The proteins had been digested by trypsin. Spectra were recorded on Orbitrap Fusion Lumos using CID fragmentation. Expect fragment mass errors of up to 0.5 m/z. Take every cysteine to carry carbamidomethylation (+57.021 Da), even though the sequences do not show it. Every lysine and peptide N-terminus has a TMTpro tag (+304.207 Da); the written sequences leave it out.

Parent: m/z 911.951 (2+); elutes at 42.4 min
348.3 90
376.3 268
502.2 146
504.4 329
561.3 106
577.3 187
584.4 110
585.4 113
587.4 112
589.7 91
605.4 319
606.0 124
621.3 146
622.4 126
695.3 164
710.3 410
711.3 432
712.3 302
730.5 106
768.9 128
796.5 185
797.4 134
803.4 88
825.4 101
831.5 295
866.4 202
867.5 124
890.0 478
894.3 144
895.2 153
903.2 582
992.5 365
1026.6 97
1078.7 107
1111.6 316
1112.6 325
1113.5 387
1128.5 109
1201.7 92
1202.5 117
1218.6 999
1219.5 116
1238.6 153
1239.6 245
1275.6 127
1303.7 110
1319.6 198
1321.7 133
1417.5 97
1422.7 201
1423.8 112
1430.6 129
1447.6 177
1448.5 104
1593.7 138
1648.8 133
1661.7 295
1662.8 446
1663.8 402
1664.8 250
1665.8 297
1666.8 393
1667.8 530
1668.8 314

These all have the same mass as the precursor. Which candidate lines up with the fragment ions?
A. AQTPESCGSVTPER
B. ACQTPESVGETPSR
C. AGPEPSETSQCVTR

A = AQTPESCGSVTPER. b and y ions matched to peaks: 14 for A, 5 for B and 4 for C.

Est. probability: 99%
Fragment annotation: {"348.3": "a(1)+", "376.3": "b(1)+", "502.2": "y(4)+", "504.4": "b(2)+", "561.3": "y(10)++", "577.3": "a(3)+", "584.4": "y(5)-NH3+", "587.4": "b(3)-H2O+", "605.4": "b(3)+", "803.4": "a(5)+", "831.5": "b(5)+", "903.2": "precursor-H2O++", "992.5": "y(9)+", "1078.7": "b(7)+", "1218.6": "y(11)+", "1219.5": "y(11)+ isotope", "1303.7": "b(10)-H2O+", "1319.6": "y(12)+", "1321.7": "b(10)+", "1422.7": "b(11)+", "1423.8": "b(11)+ isotope", "1447.6": "y(13)+", "1448.5": "y(13)+ isotope", "1648.8": "b(13)+"}